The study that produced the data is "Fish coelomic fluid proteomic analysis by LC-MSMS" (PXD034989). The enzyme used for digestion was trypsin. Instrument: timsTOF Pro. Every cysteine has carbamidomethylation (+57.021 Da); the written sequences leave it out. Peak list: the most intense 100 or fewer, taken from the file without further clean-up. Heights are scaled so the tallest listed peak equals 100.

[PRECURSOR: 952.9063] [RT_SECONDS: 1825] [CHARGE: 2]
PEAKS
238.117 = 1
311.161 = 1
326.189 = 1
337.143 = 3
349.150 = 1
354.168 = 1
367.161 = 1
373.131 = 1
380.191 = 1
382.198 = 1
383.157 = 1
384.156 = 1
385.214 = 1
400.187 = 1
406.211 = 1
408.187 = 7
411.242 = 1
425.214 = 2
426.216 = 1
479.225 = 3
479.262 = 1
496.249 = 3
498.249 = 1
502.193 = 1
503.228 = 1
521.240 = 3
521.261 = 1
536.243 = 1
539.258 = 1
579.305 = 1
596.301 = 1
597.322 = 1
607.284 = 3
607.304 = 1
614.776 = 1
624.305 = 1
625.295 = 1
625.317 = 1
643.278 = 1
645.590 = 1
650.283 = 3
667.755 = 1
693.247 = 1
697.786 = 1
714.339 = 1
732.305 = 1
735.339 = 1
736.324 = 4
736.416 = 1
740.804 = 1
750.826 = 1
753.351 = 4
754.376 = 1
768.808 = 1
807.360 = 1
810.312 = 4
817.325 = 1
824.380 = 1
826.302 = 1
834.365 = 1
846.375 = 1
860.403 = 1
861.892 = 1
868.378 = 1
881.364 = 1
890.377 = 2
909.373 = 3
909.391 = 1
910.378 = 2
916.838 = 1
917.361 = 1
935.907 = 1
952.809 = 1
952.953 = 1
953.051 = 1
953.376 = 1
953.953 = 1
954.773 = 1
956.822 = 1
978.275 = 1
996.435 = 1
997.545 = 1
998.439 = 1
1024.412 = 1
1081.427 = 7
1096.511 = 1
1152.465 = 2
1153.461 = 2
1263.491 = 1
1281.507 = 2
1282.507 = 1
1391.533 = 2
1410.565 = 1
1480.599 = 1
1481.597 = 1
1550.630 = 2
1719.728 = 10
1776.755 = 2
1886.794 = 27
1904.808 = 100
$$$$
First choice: QGPAAAQEAGDVCEDCVK
Estimated probability: 99%
Elemental formula: C75H121N23O31S2
Mass error: -3.1 ppm
Matched intensity: 70%
Bond coverage: 13 of 17
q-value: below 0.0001
Order taken from the database: P3-A5, C16-K18
Ions assigned:
ion	m/z
y3	406.211
b5-NH3	408.187
b5	425.214
b5 iso1	426.216
b6-NH3	479.225
b6	496.249
y4-H2O	503.228
y4	521.240
b7-NH3	607.284
b7	624.305
y5	650.283
b8-H2O	735.339
b8-NH3	736.324
y13²⁺	740.804
b8	753.351
b9-NH3	807.360
y6	810.312
b9	824.380
y7	909.373
y7 iso1	910.378
b11	996.435
y8	1024.412
y9	1081.427
y10	1152.465
y10 iso1	1153.461
y11-H2O	1263.491
y11	1281.507
y11 iso1	1282.507
y13	1480.599
y13 iso1	1481.597
y16	1719.728
y17	1776.755
precursor	1904.808